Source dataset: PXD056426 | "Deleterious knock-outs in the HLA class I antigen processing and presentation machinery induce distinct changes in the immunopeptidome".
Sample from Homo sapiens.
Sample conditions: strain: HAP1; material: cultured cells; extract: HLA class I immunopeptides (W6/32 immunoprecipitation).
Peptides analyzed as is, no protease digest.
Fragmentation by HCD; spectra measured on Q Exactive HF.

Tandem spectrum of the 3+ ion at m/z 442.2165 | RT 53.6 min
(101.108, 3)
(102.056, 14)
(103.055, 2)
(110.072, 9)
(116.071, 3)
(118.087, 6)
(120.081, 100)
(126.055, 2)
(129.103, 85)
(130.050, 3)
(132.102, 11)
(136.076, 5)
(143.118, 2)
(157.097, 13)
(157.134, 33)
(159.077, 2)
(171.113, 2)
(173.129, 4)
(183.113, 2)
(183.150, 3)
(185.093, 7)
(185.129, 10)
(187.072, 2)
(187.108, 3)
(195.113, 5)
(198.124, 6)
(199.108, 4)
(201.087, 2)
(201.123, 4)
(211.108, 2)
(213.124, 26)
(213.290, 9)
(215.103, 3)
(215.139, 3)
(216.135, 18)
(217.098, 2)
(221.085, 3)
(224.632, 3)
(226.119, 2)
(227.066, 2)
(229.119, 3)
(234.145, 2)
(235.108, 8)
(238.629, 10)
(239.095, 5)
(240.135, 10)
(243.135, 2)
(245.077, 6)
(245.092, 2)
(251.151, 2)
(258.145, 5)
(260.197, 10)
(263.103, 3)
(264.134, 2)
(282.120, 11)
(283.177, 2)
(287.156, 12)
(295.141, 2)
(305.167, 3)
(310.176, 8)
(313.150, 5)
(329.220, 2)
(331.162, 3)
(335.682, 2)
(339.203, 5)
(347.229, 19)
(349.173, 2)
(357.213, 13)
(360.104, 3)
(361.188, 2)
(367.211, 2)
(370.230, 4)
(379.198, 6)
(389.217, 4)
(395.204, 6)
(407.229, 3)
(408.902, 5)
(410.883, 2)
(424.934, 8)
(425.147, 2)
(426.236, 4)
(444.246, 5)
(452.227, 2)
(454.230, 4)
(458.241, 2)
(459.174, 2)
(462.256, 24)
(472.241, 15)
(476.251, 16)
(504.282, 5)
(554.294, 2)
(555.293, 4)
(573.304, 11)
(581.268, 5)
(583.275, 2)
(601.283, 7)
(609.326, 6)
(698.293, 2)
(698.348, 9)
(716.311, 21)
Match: KEVDEDFDSKL
How sure: secure, 99%
PTMs: none
Molecular formula: C57H89N13O23
Monoisotopic mass: 1323.6194 Da
Mass error: +6.2 ppm
Bond coverage: 9 of 10
Protein: EF-hand domain-containing protein D2 (EFHD2, Q96C19)
Residues: 138-148
Taxon: Homo sapiens
Neutral mass: 1323.628 Da
Order not shown by the fragments: K1-E2
Assigned peaks: 120.08 immonium F, 462.26 y4, 716.31 b6, 347.23 y3, 472.24 b4, 102.06 immonium E, 357.21 b3, 132.10 y1, 260.20 y2, 240.14 b2-18, 601.28 b5, 609.33 y5, 258.15 b2, 313.15 int(DSK-18), 444.25 y4-18, 339.20 b3-18, 454.23 b4-18, 101.11 a1, 305.17 y5^2, 331.16 int(DSK), 360.10 int(DED), 329.22 a3, 583.28 b5-18, 459.17 int(VDED)